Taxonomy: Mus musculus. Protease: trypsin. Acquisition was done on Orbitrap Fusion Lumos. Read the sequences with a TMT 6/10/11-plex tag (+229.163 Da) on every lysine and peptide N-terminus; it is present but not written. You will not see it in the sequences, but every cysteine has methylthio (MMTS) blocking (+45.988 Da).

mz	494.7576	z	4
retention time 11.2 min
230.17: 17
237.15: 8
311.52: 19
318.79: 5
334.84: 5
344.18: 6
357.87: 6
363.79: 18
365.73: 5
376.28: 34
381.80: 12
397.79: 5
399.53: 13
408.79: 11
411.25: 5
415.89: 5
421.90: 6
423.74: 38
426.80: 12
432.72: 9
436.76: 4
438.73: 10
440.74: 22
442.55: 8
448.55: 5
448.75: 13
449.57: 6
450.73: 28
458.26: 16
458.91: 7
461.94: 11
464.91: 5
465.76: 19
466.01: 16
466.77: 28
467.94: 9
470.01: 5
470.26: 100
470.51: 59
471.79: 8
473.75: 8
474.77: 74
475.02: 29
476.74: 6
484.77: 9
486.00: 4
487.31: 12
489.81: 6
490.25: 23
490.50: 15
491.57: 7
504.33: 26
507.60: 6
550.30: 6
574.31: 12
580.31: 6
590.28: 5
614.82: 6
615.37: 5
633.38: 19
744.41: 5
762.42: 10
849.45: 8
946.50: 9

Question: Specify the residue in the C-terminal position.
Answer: That is lysine (K).

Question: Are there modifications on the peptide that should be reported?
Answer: Yes - phosphorylation on S6.

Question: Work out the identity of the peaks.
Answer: 470.26 = precursor-H3PO4++++, 470.51 = precursor-H3PO4++++ isotope, 376.28 = y_1+, 466.77 = b_6-H3PO4++, 504.33 = y_2+, 490.25 = precursor-H2O++++, 633.38 = y_3+, 230.17 = cleaved tag, 490.50 = precursor-NH3++++, 487.31 = y_2-NH3+, 762.42 = y_4+, 946.50 = y_6+, 473.75 = y_6++, 237.15 = b_2++, 849.45 = y_5+, 491.57 = b_10+++, 344.18 = b_6+++, 744.41 = y_4-H2O+, 615.37 = y_3-H2O+, 448.55 = b_9+++

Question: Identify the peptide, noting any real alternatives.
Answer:
- SRPHRS(+79.97)PSEEQK (confidence 85%)
- S(+79.97)RPHRSPSEEQK (confidence 15%)